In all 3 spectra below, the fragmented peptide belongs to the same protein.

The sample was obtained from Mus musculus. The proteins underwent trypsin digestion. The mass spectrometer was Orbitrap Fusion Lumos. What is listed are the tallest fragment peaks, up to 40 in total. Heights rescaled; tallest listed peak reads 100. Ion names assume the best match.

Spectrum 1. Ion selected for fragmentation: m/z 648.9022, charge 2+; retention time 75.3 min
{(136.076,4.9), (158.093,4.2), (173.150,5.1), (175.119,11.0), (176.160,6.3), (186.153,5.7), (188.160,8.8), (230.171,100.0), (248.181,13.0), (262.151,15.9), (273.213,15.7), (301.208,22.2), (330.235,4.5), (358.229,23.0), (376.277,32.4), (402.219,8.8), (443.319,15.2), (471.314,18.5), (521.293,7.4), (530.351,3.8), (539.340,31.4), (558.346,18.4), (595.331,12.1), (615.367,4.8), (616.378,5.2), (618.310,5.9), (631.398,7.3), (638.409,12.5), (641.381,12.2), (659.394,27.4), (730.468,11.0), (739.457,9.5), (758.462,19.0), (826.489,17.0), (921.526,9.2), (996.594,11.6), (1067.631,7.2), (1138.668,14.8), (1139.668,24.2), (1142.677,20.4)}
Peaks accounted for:
- 230.171: cleaved tag
- 376.277: y1
- 539.340: y2
- 659.394: b5
- 358.229: b2
- 301.208: b1
- 758.462: b6
- 471.314: b3
- 558.346: b4
- 826.489: y5
- 273.213: a1
- 443.319: a3
- 638.409: y3
- 641.381: b5-18
- 996.594: y7
- 730.468: a6
- 739.457: y4
- 921.526: b7
- 631.398: a5
- 136.076: Imm-Y
- 330.235: a2
- 530.351: a4
Top hit: (tmt)-AGLSTVYK(tmt)
Assignment confidence: 0.99
Alternative assignments: none found

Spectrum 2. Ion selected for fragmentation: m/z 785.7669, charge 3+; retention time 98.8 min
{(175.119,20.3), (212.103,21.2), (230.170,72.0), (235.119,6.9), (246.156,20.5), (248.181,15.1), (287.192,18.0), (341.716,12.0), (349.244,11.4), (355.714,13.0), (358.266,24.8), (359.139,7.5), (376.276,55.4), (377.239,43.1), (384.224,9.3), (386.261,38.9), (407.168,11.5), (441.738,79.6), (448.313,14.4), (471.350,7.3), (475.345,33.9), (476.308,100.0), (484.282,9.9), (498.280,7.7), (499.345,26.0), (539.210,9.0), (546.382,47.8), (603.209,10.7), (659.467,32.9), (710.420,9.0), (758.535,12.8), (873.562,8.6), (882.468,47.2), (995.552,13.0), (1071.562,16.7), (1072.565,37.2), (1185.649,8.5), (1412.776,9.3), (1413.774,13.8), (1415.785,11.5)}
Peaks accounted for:
- 476.308: b2
- 441.738: b6^2
- 230.170: cleaved tag
- 376.276: y1
- 546.382: y3
- 882.468: b6
- 377.239: b1
- 475.345: y2
- 659.467: y4
- 358.266: y1-18
- 212.103: int(PN)
- 448.313: a2
- 995.552: b7
- 355.714: b4^2
- 758.535: y5
- 407.168: int(PHGD)
- 349.244: a1
- 603.209: int(PNM(ox)ED)
- 384.224: b5^2
- 710.420: b4
- 873.562: y6
- 498.280: b7^2
- 359.139: int(PNM(ox))
- 235.119: int(PH)
Top hit: (tmt)-FVPHGDIPNM(ox)EDVLAVK(tmt)
Assignment confidence: 0.99
Alternative assignments: none found

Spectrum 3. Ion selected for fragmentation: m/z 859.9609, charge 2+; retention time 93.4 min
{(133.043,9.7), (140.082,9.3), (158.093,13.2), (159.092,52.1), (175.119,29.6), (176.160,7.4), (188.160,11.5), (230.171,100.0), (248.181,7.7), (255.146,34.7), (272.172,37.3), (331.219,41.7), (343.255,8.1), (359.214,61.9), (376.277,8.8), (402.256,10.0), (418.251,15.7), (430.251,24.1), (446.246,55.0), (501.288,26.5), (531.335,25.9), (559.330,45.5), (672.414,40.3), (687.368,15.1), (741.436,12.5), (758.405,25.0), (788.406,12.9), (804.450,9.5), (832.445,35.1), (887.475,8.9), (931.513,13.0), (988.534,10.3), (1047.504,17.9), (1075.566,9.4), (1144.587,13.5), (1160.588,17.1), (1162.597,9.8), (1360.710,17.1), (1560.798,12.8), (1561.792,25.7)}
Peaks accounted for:
- 230.171: cleaved tag
- 359.214: b1
- 446.246: b2
- 159.092: Imm-W
- 559.330: b3
- 331.219: a1
- 672.414: b4
- 272.172: y2
- 832.445: b5
- 255.146: y2-17
- 175.119: y1
- 531.335: a3
- 1047.504: y9
- 1160.588: y10
- 1360.710: y12
- 418.251: a2
- 1144.587: b9-18
- 158.093: y1-17
- 931.513: b6
- 788.406: y7
- 988.534: b7
- 1162.597: b9
- 133.043: Imm-C(cam)
- 804.450: a5
- 1075.566: b8
- 887.475: y8
Top hit: (tmt)-ESIIC(cam)VGSSWVPR
Assignment confidence: 0.99
Alternative assignments: none found

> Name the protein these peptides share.
Leucine-rich repeat LGI family member 2 (Lgi2, Q8K4Z0).

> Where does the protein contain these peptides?
ESIICVGSSWVPR (42-54), AGLSTVYK (353-360), FVPHGDIPNMEDVLAVK (413-429).

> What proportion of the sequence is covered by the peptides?
covered=38; length=550 residues; coverage=7%